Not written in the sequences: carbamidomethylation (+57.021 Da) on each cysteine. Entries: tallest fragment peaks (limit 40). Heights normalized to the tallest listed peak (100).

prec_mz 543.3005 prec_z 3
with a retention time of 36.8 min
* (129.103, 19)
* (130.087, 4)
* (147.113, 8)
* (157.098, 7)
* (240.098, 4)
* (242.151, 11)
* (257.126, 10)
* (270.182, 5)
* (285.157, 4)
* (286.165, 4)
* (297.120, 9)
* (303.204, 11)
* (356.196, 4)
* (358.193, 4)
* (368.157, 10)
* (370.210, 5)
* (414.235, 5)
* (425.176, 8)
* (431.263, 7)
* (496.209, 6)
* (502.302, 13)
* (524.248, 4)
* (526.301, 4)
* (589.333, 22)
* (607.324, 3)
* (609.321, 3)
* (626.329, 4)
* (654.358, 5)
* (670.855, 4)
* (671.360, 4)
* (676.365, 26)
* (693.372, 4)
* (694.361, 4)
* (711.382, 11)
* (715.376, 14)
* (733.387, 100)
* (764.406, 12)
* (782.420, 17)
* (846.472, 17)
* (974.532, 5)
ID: GVLQQGAGALGSSAQGVK [0.99]
Monoisotopic mass: 1626.8689 Da | From protein: Palmitoyltransferase ZDHHC11 (ZDHHC11, Q9H8X9) | Position in protein: 297-314 | Order not shown by the fragments: G1-V2, G6-A7, G16-V17
Fragment assignments:
a2	129.103
y1-17	130.087
y1	147.113
b2	157.098
LQ internal	242.151
QQ internal	257.126
b3	270.182
QGV internal	285.157
y6-18^2+	286.165
y3	303.204
AQGV internal	356.196
y8-18^2+	358.193
LQQ internal	370.210
y4-17	414.235
y4	431.263
y5	502.302
b5	526.301
y6	589.333
b7	654.358
y15-18^2+	670.855
y15-18^2+ iso1	671.360
y7	676.365
b8-18	693.372
b8-17	694.361
b8	711.382
y8-18	715.376
y8	733.387
b9-18	764.406
b9	782.420
y9	846.472
y11	974.532

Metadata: Organism(s): Homo sapiens. Cleavage enzyme: trypsin. Fragmented by HCD.